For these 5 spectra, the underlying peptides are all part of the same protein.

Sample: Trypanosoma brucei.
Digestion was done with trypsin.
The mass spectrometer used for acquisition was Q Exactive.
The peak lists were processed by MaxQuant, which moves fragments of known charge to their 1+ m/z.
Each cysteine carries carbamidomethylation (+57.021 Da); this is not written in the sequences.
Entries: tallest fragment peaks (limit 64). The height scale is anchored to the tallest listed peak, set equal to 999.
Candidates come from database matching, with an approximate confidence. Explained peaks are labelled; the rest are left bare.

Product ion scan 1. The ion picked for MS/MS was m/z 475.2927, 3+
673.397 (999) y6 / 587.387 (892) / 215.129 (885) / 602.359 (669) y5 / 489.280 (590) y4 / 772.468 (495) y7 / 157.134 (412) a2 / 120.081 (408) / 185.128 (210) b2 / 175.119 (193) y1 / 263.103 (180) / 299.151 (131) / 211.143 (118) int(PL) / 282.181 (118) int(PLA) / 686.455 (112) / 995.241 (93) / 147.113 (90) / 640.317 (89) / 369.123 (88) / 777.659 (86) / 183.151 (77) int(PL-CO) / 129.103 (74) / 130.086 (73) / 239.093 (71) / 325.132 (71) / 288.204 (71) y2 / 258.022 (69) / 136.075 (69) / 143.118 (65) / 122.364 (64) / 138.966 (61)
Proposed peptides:
- ALSPLAVVALSNIR (99%)

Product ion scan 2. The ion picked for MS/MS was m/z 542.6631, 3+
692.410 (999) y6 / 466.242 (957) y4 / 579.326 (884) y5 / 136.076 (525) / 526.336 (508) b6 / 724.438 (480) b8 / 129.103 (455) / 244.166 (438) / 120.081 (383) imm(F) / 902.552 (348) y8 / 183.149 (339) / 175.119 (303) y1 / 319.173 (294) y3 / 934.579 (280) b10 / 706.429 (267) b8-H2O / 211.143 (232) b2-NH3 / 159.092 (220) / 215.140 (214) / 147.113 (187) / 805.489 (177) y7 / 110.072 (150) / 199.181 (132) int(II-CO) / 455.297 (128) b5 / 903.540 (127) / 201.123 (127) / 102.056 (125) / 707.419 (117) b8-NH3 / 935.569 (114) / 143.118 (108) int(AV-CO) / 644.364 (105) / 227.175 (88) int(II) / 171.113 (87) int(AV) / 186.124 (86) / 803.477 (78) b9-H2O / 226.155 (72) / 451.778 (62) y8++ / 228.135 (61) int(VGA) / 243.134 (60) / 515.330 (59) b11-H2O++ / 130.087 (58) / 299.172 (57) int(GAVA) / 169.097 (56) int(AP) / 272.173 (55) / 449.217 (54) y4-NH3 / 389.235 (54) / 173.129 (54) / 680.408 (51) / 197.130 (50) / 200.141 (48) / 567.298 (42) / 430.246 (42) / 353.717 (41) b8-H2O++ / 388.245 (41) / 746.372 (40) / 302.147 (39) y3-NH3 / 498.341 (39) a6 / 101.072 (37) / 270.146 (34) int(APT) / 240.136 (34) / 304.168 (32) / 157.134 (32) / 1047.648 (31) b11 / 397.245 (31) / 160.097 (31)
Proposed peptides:
- KVGAVAPTPIILFGSR (99%)

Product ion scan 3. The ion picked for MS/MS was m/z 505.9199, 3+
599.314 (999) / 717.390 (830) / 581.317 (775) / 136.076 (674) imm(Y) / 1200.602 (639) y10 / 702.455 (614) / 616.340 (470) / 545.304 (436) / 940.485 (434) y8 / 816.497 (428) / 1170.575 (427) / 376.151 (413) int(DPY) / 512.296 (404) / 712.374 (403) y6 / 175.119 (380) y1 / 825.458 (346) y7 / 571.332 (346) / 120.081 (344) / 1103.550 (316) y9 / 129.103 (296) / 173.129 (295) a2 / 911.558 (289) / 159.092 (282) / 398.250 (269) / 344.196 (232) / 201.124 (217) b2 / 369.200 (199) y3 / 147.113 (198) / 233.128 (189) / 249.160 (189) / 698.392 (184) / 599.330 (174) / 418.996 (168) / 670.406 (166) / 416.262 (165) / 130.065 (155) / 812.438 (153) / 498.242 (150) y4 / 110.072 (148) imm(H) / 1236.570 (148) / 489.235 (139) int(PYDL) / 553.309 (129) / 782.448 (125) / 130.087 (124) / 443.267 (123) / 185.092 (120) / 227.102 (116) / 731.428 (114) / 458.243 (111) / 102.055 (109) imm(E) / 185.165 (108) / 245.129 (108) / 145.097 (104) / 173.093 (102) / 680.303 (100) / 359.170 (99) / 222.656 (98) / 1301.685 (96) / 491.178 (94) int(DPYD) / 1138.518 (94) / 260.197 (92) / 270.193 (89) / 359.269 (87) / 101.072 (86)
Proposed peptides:
- LSDPYDLITEHGR (99%)

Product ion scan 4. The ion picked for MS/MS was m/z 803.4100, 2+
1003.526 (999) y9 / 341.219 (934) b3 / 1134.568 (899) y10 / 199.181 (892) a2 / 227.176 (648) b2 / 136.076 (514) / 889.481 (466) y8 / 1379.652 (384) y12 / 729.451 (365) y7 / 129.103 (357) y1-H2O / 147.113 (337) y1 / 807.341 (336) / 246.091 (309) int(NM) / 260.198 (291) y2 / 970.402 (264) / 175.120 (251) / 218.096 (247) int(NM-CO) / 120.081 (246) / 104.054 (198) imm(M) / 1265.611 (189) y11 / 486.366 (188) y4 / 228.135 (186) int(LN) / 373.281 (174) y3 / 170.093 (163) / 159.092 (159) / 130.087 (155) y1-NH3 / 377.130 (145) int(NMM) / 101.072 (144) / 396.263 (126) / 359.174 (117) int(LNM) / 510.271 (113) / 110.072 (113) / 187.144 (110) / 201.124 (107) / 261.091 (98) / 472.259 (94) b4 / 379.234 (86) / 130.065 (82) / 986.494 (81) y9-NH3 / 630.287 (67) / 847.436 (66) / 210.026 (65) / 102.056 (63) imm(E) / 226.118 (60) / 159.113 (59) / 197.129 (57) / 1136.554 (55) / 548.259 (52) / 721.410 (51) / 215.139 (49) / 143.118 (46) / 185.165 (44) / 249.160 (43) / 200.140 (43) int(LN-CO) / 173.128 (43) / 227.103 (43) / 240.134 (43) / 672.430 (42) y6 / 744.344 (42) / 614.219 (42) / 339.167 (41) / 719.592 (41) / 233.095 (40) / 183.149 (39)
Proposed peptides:
- LLNMMNCGGELLLK (99%)

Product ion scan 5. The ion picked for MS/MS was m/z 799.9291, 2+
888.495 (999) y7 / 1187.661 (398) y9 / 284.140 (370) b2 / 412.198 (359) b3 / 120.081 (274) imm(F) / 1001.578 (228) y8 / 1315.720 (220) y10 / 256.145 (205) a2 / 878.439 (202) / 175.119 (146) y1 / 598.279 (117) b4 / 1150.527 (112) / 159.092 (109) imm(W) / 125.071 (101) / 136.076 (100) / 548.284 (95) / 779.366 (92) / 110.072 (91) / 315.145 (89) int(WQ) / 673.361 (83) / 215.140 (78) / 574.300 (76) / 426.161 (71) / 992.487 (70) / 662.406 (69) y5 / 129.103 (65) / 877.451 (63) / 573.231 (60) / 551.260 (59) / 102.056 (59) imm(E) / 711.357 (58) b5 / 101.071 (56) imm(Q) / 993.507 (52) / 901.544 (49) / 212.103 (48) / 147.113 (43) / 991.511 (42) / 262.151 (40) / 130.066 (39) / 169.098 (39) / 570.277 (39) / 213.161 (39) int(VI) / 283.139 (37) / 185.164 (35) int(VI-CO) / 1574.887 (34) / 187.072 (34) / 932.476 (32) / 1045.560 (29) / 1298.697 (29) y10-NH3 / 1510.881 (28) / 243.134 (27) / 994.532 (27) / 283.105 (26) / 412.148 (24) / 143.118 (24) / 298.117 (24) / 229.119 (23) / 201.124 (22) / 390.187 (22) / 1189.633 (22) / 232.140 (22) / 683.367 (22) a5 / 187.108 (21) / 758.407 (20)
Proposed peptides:
- PWQWLPEFVIQR (99%)

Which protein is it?
Uncharacterized protein (Tb09.244.2780, Q38CZ3).

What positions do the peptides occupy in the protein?
PWQWLPEFVIQR (2-13), LSDPYDLITEHGR (27-39), ALSPLAVVALSNIR (110-123), LLNMMNCGGELLLK (149-162), KVGAVAPTPIILFGSR (646-661).

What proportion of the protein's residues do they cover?
Together they cover 69 out of 737 residues (9%).